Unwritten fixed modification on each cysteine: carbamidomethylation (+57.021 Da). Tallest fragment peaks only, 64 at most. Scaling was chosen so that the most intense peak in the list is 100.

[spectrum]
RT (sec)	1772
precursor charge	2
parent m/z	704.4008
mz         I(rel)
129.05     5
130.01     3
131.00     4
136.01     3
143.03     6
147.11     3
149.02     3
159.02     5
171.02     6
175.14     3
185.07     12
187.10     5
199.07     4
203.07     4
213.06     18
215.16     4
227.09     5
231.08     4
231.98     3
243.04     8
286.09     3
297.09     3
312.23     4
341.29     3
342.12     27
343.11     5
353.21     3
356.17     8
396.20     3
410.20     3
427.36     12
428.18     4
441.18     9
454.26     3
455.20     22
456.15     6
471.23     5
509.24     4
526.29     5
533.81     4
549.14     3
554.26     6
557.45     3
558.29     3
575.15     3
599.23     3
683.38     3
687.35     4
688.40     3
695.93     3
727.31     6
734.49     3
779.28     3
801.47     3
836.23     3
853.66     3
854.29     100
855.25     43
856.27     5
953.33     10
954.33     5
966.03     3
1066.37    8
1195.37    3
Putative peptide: VLELVPSAQPGAAR - high
Monoisotopic mass: 1406.7882 Da
Mass error: -0.8 ppm
Intensity explained: 61%
Backbone bonds with an ion: 7 of 13
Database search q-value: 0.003
Peptide ends: one end was not made by the enzyme
Peak identities: 175.14 y1 +R, 471.23 y5, 599.23 y6 +Q, 854.29 y9 +PSA, 953.33 y10 +V, 533.81 y11++ +L, 213.06 b2 +VL, 342.12 b3 +E, 455.20 b4 +L, 554.26 b5 +V, 356.17 y4-H2O, 185.07 a2, 526.29 a5, 427.36 y9++ or a4, 456.15 b4 iso1, 855.25 y9 iso1, 954.33 y10 iso1

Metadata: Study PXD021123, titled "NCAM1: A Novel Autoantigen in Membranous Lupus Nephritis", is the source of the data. Biological source: Homo sapiens. Conditions of this sample: material: frozen kidney biopsy tissue; extract: IgG co-immunoprecipitation (protein G beads). The digestion used trypsin. MS/MS on Orbitrap Fusion Lumos, fragmentation by HCD. Fragment m/z values are accurate only to about 0.5.